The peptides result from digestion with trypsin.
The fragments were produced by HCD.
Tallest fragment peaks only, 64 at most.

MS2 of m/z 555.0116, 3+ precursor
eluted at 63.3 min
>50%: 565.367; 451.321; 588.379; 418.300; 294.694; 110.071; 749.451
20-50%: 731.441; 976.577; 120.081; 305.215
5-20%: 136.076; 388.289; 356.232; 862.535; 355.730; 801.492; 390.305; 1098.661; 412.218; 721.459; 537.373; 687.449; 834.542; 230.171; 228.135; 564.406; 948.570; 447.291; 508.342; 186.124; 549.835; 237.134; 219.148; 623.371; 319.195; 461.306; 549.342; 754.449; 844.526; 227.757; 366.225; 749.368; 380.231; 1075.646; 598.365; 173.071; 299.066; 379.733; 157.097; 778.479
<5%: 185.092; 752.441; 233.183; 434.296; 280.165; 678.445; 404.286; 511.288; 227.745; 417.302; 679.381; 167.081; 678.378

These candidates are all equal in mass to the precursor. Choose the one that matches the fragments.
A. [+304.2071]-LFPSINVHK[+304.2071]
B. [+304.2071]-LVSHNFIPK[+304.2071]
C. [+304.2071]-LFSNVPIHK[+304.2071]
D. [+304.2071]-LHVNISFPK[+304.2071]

Candidate A: [+304.2071]-LFPSINVHK[+304.2071].

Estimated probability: 99%
Fragment assignments: y1 = 451.321, y2 = 588.379, y2^2+ = 294.694, y3 = 687.449, y4 = 801.492, y7 = 1098.661, y7^2+ = 549.835, y8^2+ = 623.371, b1 = 418.300, b2 = 565.367, b4 = 749.451, b5 = 862.535, b6 = 976.577, b7 = 1075.646, y1-17 = 434.296, b4-18 = 731.441, b5-18 = 844.526, a1 = 390.305, a2 = 537.373, a4 = 721.459, a5 = 834.542, parent-17^3+ = 549.342, int(PS-28) = 157.097, int(PS-18) = 167.081, int(PS) = 185.092, int(IN) = 228.135, int(VH) = 237.134, int(PSIN) = 412.218, int(PSINV) = 511.288, imm. H = 110.071, imm. F = 120.081, tag ion = 305.215